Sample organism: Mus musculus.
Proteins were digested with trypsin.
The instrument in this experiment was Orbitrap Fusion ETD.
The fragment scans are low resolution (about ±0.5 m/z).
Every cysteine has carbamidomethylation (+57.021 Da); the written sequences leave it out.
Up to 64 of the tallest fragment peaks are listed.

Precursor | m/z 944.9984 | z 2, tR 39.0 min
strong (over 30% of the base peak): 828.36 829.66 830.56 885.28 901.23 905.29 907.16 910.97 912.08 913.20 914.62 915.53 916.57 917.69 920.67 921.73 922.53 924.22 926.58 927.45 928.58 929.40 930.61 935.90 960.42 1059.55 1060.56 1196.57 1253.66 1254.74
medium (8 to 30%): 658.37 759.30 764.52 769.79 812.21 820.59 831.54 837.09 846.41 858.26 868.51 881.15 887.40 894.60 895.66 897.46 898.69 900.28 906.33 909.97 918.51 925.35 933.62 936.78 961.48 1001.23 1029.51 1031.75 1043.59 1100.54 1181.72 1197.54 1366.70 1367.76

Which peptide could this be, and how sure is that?
YSNSALGHVNSTIKELR
Estimated probability: 0.99

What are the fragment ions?
y5 at 658.37; y6 at 759.30; y7 at 846.41; y8 at 960.42; y9 at 1059.55; y10 at 1196.57; y11 at 1253.66; y12 at 1366.70; b9 at 929.40; b10 at 1043.59; precursor-H2O^2 at 935.90; y8 M+1 at 961.48; y9 M+1 at 1060.56; y10 M+1 at 1197.54; y11 M+1 at 1254.74; y12 M+1 at 1367.76